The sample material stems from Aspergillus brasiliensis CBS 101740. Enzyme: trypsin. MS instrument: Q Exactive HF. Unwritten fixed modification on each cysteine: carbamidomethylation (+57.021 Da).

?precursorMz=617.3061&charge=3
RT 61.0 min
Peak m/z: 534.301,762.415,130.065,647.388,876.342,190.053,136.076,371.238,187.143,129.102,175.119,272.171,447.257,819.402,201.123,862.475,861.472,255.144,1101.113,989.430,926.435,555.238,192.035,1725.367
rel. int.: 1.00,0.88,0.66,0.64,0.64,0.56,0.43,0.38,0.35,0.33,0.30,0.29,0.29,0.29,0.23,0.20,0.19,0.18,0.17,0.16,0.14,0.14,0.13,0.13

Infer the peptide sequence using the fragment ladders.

At charge 3+, a precursor m/z of 617.3061 gives a neutral mass of 1848.896 Da.

y ions read from the C-terminal end; the starting point is water plus a proton (19.018):
y1 175.119: +156.101 = R
y2 272.171: +97.052 = P
y3 371.238: +99.067 = V
y4 534.301: +163.063 = Y
y5 647.388: +113.087 = L/I
y6 762.415: +115.027 = D
y7 861.472: +99.057 = V
Subtracting the last y ion from MH+: 988.43 = an unassigned stretch

b series, N-terminal end first, starting from the mass of a proton (1.007):
b1 190.053: +189.046 = M(+15.99) with the terminal +42.01
b? 876.342: +686.289 = an unassigned stretch
b? 989.430: +113.088 = L/I

These steps get as far as [+42.0106]-M[+15.9949]<686.289>LVDLYVPR, leaving the gaps open. L = Leu or Ile.

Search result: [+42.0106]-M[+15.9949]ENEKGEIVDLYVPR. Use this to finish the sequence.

ENEKGE weighs 686.287, for the gap of 686.289.
The peptide's calculated mass is 1848.893 Da.

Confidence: 99%
Labelled peaks: y1 at 175.119, y2 at 272.171, y3 at 371.238, y4 at 534.301, y5 at 647.388, y6 at 762.415, y7 at 861.472, b1 at 190.053, b7 at 876.342, b8 at 989.430, y2-NH3 at 255.144, immonium Y at 136.076, y7 isotope at 862.475